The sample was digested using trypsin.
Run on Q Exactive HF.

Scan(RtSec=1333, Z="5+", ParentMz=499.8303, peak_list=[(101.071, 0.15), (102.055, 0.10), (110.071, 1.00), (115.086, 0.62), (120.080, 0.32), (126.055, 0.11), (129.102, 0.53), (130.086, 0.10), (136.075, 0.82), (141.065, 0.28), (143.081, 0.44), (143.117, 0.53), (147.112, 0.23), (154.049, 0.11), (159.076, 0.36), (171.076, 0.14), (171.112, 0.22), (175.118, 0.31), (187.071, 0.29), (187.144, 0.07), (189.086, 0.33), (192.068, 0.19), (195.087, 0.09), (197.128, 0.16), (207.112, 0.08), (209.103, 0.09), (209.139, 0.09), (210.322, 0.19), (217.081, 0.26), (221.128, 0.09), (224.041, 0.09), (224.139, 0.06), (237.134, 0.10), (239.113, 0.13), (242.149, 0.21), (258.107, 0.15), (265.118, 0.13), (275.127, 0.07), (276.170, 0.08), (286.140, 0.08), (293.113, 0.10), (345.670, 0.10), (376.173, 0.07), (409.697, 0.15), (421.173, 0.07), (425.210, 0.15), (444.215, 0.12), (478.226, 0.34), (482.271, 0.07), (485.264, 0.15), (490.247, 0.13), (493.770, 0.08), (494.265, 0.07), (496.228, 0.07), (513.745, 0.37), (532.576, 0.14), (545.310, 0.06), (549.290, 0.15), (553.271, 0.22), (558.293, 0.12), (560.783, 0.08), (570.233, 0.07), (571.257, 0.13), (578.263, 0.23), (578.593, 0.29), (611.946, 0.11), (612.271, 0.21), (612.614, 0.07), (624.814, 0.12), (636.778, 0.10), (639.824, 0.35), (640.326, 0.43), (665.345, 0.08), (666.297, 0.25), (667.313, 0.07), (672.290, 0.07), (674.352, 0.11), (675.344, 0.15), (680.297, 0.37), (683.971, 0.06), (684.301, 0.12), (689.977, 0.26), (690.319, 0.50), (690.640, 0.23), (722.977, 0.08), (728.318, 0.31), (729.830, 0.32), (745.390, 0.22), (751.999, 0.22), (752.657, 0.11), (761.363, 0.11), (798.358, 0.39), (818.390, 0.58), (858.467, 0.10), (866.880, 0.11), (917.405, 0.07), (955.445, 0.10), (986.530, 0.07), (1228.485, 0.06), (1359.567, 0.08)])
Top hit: AAVADAYTHHVSMDAHGAHQSYR
How sure: 0.99
Modified residues: none; Theoretical neutral mass: 2494.1196 Da; Bond coverage: 20 of 22; Precursor neutral mass: 2494.115 Da; Residues the ladder does not order: S21-Y22
Assigned peaks: 175.12: y1 +R | 425.21: y3 +SY | 553.27: y4 +Q | 690.32: y5 +H | 345.67: y5(2+) | 761.36: y6 +A | 818.39: y7 +G | 409.70: y7(2+) | 955.45: y8 +H | 478.23: y8(2+) | 513.75: y9(2+) +A | 571.26: y10(2+) +D | 636.78: y11(2+) +M | 1359.57: y12 +S | 680.30: y12(2+) | 729.83: y13(2+) +V | 798.36: y14(2+) +H | 532.58: y14(3+) | 866.88: y15(2+) +H | 578.26: y15(3+) | 917.41: y16(2+) +T | 611.95: y16(3+) | 666.30: y17(3+) +Y | 689.98: y18(3+) +A | 728.32: y19(3+) +D | 752.00: y20(3+) +A | 143.08: b2 +AA | 242.15: b3 +V | 224.14: b3-H2O | 115.09: a2 | 496.23: precursor-H2O(5+) | 143.12: AV-CO internal | 159.08: AD-CO internal | 171.11: AV internal | 187.07: AD internal | 195.09: HG internal | 209.10: AH internal | 209.14: HV-CO internal | 237.13: HV internal | 239.11: TH internal | 258.11: ADA internal | 265.12: YT internal | 286.14: VAD internal | 376.17: THH internal | 421.17: ADAY internal | 101.07: imm(Q) | 110.07: imm(H) | 136.08: imm(Y) | 578.59: y15(3+) 13C